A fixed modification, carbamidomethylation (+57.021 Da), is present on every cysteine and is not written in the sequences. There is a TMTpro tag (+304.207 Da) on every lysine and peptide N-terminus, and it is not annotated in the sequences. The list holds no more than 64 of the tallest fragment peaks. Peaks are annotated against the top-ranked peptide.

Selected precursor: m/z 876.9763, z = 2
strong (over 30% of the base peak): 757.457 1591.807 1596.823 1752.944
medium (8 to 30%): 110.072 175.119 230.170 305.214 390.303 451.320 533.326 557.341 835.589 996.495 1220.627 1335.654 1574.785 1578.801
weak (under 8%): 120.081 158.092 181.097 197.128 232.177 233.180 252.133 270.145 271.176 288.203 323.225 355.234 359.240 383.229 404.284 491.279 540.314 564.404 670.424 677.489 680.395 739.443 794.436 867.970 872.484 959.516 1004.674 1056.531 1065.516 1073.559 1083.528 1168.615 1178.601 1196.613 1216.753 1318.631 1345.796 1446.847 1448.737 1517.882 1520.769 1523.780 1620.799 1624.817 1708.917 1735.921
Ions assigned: 175.119: y1 +R, 288.203: y2 +I, 359.240: y3 +A, 557.341: y5 +PT, 670.424: y6 +L, 757.457: y7 +S, 872.484: y8 +D, 959.516: y9 +S, 1073.559: y10 +N, 1220.627: y11 +F, 1335.654: y12 +D, 533.326: b2 +ID, 680.395: b3 +F, 794.436: b4 +N, 996.495: b6 +SD, 1083.528: b7 +S, 1196.613: b8 +L, 158.092: y1-NH3, 271.176: y2-NH3, 540.314: y5-NH3, 739.443: y7-H2O, 1056.531: y10-NH3, 1318.631: y12-NH3, 1065.516: b7-H2O, 1178.601: b8-H2O, 390.303: a1, 1168.615: a8, 867.970: prec-H2O 2+, 1752.944: prec, 252.133: int(PTA-H2O), 270.145: int(PTA), 383.229: int(LPTA), 120.081: immonium F, 305.214: whole tag
Best candidate: IDFNSDSLPTAIR
How sure: 99%
Mods: only the fixed ones | Theoretical neutral mass: 1751.9379 Da | Mass error: +0.1 ppm | Cleavages seen: 11 of 12 | Protein match: Protein transport protein Sec24C isoform X1 (SEC24C, A0A9F5MXI7) | Taxon: Python bivittatus | Observed mass: 1751.938 Da

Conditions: The biological material was derived from Python bivittatus. Experimental condition: material: heart ventricle tissue; mixed: pooled feeding timepoints (TMT multiplex). Protease for the digest: trypsin. Instrument used: Q Exactive HF-X. The software merged each recognised isotope cluster into one peak at charge 1.